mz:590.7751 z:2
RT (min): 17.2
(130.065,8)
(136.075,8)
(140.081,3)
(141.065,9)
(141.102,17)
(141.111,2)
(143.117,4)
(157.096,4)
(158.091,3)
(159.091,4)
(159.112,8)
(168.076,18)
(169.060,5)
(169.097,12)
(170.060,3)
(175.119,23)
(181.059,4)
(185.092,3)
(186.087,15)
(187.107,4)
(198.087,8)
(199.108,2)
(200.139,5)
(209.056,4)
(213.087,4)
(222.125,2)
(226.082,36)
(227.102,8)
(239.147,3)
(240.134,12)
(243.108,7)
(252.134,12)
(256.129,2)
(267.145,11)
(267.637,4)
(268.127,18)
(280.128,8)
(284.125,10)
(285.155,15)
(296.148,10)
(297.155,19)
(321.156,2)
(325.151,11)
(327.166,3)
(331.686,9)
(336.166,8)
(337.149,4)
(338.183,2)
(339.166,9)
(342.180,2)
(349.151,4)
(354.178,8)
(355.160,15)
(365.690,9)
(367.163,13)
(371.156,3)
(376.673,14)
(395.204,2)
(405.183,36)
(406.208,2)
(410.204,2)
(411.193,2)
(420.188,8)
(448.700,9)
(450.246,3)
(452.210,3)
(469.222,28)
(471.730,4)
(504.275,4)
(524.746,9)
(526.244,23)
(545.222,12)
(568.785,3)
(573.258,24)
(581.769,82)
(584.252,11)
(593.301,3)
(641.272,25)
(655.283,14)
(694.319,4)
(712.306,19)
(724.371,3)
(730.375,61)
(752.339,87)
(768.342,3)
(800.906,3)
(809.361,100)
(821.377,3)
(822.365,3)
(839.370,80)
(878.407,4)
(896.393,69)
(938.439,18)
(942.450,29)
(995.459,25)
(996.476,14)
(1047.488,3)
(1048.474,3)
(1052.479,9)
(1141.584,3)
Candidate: QGVSPAD[+57.0215]MYR
Estimated probability: 0.70
Not ruled out: QGVSPADM[+57.0215]YR (confidence 0.15); something unlisted (confidence 0.15)
Protein match: ADAMTS-like protein 2 (Adamtsl2, Q7TSK7)
Organism: Mus musculus
Measured neutral mass: 1179.536 Da
Assigned peaks for the first candidate:
175.119	y(1)
338.183	y(2)
469.222	y(3)
641.272	y(4)
712.306	y(5)
809.361	y(6)
405.183	y(6)^2
896.393	y(7)
448.700	y(7)^2
995.459	y(8)
1052.479	y(9)
186.087	b(2)
285.155	b(3)
321.156	y(2)-NH3
168.076	b(2)-H2O
169.060	b(2)-NH3
267.145	b(3)-H2O
268.127	b(3)-NH3
354.178	b(4)-H2O
355.160	b(4)-NH3
452.210	b(5)-NH3
694.319	b(7)-H2O
158.091	a(2)
581.769	precursor-H2O^2
141.102	internal PA-CO
157.096	internal GV
159.112	internal VS-CO
169.097	internal PA
185.092	internal SP
187.107	internal VS
256.129	internal SPA
136.075	Y immonium

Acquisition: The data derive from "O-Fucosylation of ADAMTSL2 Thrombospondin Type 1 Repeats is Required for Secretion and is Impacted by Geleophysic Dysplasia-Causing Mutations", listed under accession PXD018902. The biological source of the sample is Mus musculus. Ni-NTA-purified ADAMTSL2-Myc-6xHis denatured in urea, reduced with TCEP, alkylated with iodoacetamide, digested with trypsin or chymotrypsin, ZipTip desalted; nano-LC C18 30 min gradient, Q Exactive positive mode, top-10 HCD data-dependent MS/MS. Sample details: strain: HEK293T (expression host); material: purified recombinant ADAMTSL2-Myc-6xHis protein. For digestion, trypsin was used. Measured on Q Exactive (HCD).